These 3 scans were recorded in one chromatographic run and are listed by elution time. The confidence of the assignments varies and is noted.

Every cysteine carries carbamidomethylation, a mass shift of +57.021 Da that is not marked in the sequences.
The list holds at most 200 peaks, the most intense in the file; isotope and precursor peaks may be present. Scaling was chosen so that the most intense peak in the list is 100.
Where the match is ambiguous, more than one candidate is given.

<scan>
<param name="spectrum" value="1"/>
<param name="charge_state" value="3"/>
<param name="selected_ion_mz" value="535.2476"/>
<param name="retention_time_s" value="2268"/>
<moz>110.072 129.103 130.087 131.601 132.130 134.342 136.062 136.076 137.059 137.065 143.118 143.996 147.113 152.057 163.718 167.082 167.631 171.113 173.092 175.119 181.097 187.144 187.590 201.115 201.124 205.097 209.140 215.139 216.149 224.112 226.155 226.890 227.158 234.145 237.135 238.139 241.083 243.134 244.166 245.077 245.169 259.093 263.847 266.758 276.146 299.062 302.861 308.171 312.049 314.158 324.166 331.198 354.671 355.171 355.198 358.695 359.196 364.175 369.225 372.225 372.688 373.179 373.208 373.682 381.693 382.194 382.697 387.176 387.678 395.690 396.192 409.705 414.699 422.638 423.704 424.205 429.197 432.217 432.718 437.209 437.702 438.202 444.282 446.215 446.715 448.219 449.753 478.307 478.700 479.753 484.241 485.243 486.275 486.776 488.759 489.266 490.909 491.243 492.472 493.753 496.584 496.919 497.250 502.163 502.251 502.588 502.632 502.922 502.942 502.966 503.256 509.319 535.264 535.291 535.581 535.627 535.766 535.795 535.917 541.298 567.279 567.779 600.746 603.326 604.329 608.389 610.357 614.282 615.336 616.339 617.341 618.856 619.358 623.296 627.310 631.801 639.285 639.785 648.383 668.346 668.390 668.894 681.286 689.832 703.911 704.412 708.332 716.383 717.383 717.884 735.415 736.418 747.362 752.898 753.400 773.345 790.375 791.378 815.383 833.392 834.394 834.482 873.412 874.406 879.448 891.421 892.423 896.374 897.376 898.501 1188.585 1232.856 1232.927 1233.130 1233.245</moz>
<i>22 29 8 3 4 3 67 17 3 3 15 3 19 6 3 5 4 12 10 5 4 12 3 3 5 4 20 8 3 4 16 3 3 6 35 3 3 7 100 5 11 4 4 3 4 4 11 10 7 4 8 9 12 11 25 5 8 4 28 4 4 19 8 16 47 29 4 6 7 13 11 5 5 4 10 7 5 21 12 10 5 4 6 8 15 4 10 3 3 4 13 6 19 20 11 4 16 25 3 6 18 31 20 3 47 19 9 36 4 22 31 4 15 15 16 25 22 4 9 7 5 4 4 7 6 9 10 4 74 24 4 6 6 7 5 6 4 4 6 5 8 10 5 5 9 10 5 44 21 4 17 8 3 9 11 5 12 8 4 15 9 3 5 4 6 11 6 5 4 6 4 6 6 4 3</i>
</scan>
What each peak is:
  129.103 b2^2
  130.087 y1-NH3
  136.076 Imm-Y
  147.113 y1
  226.155 y2-H2O
  227.158 y2-H2O isotope
  244.166 y2
  245.169 y2 isotope
  308.171 y5^2
  314.158 b6-H3PO4^2
  355.198 b3-NH3
  358.695 y6^2
  372.225 b3
  373.208 y3
  395.690 b7-H3PO4^2
  396.192 b7-H3PO4^2 isotope
  446.215 b8-H3PO4^2
  484.241 b4-NH3
  485.243 b4-NH3 isotope
  502.251 y4
  567.279 b10-H3PO4^2
  567.779 b10-H3PO4^2 isotope
  615.336 y5
  616.339 y5 isotope
  617.341 y5 2nd isotope
  627.310 b6-H3PO4
  631.801 b11-H3PO4^2
  716.383 y6
  717.383 y6 isotope
  790.375 b7-H3PO4
  791.378 b7-H3PO4 isotope
  879.448 y7
  891.421 b8-H3PO4
  892.423 b8-H3PO4 isotope
ID: KKDEGS(ph)YTLEEPK
Conf.: 0.99
Elemental formula: C66H107N16O28P
Intensity explained: 30%
Cleavages seen: 9 of 12
Protein match: Syndecan-3 (SDC3, O75056)

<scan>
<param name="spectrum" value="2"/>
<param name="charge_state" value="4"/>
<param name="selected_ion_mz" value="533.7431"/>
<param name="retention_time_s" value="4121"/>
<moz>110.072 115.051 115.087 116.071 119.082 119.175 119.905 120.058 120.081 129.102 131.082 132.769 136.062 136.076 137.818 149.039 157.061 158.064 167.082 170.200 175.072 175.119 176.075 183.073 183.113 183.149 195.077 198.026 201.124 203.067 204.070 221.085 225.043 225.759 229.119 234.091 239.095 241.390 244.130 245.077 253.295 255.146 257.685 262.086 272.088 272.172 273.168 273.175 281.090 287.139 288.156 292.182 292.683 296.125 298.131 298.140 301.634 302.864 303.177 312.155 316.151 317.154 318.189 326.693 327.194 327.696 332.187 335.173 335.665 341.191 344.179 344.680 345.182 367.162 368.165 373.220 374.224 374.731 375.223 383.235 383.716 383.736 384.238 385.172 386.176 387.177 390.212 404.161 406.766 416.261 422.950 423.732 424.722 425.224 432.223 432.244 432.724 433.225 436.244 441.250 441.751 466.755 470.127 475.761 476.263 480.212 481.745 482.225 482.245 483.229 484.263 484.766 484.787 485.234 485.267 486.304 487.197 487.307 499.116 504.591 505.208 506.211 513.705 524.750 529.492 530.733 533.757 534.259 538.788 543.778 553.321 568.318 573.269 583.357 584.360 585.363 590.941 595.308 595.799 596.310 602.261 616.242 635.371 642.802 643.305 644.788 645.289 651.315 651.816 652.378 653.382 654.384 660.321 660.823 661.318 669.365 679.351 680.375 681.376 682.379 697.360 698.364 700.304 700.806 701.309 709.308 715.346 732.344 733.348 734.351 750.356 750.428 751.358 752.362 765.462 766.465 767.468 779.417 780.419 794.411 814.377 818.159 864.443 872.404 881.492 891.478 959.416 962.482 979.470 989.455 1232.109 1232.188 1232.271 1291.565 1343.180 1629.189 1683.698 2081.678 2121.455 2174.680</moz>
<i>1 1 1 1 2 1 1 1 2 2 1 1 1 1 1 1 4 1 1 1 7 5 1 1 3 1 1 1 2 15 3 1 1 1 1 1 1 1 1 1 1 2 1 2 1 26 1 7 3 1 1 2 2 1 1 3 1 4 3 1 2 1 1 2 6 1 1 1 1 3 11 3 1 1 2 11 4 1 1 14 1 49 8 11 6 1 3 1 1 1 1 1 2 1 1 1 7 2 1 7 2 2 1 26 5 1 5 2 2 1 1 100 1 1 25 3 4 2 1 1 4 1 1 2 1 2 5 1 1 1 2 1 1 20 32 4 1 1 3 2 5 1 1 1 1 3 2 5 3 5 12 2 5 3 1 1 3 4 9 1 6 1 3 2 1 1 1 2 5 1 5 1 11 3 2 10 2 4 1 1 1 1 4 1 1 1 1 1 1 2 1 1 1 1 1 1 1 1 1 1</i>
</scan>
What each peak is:
  110.072 Imm-H
  175.119 y1
  234.091 a2
  262.086 b2
  301.634 b5^2
  303.177 y2
  390.212 y6^2
  416.261 y3
  424.722 y7-H3PO4^2
  425.224 y7-H3PO4^2 isotope
  480.212 b8^2
  481.745 y8-H3PO4^2
  482.245 y8-H3PO4^2 isotope
  487.197 b4-H2O
  505.208 b4
  506.211 b4 isotope
  529.492 precursor-NH3^4
  530.733 y8^2
  553.321 y4
  595.799 y10-H3PO4^2
  602.261 b5
  644.788 y10^2
  645.289 y10^2 isotope
  660.321 y11-H3PO4^2
  660.823 y11-H3PO4^2 isotope
  661.318 y11-H3PO4^2 2nd isotope
  700.304 y11-H2O^2
  700.806 y11-H2O^2 isotope
  701.309 y11-H2O^2 2nd isotope
  709.308 y11^2
  715.346 b6
  779.417 y6
  780.419 y6 isotope
  814.377 y13^2
  959.416 b8
  962.482 y8-H3PO4
ID: TCKDPIEDINS(ph)PEHIQR
Conf.: 0.90
Elemental formula: C85H139N26O34PS
Intensity explained: 11%
Cleavages seen: 12 of 16
Protein match: Gamma-aminobutyric acid type B receptor subunit 2 (GABBR2, O75899)

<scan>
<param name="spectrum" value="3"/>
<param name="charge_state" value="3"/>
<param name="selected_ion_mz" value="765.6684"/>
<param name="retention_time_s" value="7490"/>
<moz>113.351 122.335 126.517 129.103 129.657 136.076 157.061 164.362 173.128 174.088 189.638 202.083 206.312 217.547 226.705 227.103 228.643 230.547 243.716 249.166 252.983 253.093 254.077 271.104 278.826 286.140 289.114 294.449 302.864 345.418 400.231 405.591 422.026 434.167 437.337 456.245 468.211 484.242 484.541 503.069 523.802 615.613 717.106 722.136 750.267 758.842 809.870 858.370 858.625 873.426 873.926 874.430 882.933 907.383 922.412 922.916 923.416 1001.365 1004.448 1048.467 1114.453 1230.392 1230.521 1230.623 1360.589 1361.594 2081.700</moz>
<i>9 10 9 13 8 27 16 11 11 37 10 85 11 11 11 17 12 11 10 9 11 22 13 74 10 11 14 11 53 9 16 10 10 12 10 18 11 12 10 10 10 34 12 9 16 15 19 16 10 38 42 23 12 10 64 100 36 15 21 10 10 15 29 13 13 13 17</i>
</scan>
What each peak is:
  136.076 Imm-Y
  174.088 a2
  202.083 b2
  271.104 b3-H2O
  289.114 b3
  434.167 b4-H2O
  484.242 int(PETGV)
  750.267 y5
  758.842 y12^2
  873.426 y15-H3PO4^2
  873.926 y15-H3PO4^2 isotope
  874.430 y15-H3PO4^2 2nd isotope
  922.412 y15^2
  922.916 y15^2 isotope
  923.416 y15^2 2nd isotope
  1001.365 y7
  1114.453 y8
  1360.589 y10
  1361.594 y10 isotope
ID: NSSYPETGVFVINHFTCRS(ph)
Conf.: 0.75
Competing matches: NSSYPETGVFVINHFT(ph)CRS 0.10
The peaks do not settle the modification site.
Protein match: Isoform 2 of Cyclin-dependent kinase 17 (CDK17, Q00537-2)

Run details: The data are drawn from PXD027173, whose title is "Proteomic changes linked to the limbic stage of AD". Species: Homo sapiens. Sample conditions: material: brain tissue, entorhinal cortex; clinical group: Alzheimer's disease (Braak stage III-IV); extract: Fe(III)-IMAC phosphopeptide enrichment. The proteins underwent trypsin digestion. Instrument used: Q Exactive HF. Fragmentation used: HCD.